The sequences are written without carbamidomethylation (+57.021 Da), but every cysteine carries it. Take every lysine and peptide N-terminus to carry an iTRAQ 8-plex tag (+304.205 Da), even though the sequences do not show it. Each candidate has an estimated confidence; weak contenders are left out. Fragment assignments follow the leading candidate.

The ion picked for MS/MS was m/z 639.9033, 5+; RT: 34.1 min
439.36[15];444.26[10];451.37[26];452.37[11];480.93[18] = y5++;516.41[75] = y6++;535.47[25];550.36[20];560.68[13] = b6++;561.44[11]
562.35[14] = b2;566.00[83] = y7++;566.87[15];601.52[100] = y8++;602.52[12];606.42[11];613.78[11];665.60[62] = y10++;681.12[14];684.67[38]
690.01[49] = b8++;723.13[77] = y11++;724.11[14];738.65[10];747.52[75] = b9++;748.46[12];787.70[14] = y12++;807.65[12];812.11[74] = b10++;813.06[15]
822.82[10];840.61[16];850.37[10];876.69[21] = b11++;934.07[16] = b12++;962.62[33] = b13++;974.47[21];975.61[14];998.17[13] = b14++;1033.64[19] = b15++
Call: QEHYEEEEDEEDGAAVAEKSHR (very strong, 99%)
Modifications: only the fixed ones | Molecular formula: C119[13C]14H203N37[15N]2O52 | Calculated mass: 3194.4850 Da | Precursor mass error: -1.5 ppm | Bonds covered: 12 of 21 | Neutral mass: 3194.480 Da | Stretches of unproven order: Q1-E2, H3-E6, E18-R22

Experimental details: Species: Rattus rattus. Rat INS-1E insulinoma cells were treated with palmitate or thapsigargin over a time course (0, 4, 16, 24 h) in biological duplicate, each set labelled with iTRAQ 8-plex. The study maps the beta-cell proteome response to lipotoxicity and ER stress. Experimental condition: material: INS-1E insulinoma cells; strain: INS-1E. The digest was prepared with trypsin. The measurements used LTQ Orbitrap Velos as the mass spectrometer and CID for fragmentation. Expect fragment mass errors of up to 0.5 m/z.